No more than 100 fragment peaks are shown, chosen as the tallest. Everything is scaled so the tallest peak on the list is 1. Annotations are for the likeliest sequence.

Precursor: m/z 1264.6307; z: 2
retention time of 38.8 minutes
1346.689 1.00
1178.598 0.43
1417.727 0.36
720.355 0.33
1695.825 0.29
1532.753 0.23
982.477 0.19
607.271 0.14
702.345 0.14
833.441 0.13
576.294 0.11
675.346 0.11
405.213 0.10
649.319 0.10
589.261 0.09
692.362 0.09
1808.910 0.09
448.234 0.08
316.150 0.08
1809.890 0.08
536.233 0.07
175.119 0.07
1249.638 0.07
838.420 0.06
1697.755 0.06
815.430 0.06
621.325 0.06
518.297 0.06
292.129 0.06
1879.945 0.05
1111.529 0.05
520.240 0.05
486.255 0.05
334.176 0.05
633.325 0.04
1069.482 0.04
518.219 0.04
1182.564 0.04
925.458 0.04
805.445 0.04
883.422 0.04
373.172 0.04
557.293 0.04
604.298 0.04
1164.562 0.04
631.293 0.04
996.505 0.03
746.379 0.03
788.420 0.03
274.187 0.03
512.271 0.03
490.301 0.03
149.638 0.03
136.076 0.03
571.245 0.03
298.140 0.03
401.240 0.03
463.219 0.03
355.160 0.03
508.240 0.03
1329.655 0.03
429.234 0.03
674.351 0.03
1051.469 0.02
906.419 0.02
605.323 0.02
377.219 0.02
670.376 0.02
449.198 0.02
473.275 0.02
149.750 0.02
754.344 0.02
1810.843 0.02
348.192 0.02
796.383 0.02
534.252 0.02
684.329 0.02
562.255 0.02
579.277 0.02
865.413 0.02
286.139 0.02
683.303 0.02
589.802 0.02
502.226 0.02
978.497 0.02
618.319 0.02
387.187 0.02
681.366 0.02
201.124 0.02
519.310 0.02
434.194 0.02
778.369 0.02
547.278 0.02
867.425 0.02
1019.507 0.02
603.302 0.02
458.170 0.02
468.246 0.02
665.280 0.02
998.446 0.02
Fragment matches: 136.08 = imm Y, 175.12 = y1, 201.12 = b2, 274.19 = y2, 286.14 = int DLG, 292.13 = int GYA, 298.14 = b3-18, 316.15 = b3, 334.18 = int LGY, 348.19 = int YAI, 355.16 = int DAPA, 373.17 = int SDLG, 401.24 = a4, 405.21 = int LGYA, 429.23 = b4, 448.23 = y3, 463.22 = int AIYD, 468.25 = b5-18, 486.26 = b5, 576.29 = y4, 621.33 = a6, 649.32 = b6, 692.36 = a7, 702.35 = b7-18, 720.36 = b7, 805.45 = a8, 815.43 = b8-18, 833.44 = b8, 838.42 = y6, 925.46 = y7, 978.50 = b9-18, 982.48 = y8, 996.51 = b9, 1111.53 = b10, 1164.56 = y21^2+, 1178.60 = y10, 1182.56 = b11, 1249.64 = y11, 1329.66 = y12-17, 1346.69 = y12, 1417.73 = y13, 1532.75 = y14, 1695.83 = y15, 1808.91 = y16, 1879.95 = y17
Best hit: LSDLGYAIYDAPAPVGSYVQC[Propionamide]VR (0.90)
Modifications: propionamide on C21; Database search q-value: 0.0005; Organism: Akkermansia muciniphila; Order not fixed by the main ion series: L1-S2, P14-V15, Y18-V19

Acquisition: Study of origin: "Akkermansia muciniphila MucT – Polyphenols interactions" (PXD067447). Source organism: Akkermansia muciniphila ATCC BAA-835. Experimental condition: strain: MucT (ATCC BAA-835); material: cells; medium: basal medium; treatment: vehicle control; time: 21 h. Peptides were generated by digestion with trypsin. Spectra from Orbitrap Exploris 480, fragmentation method HCD.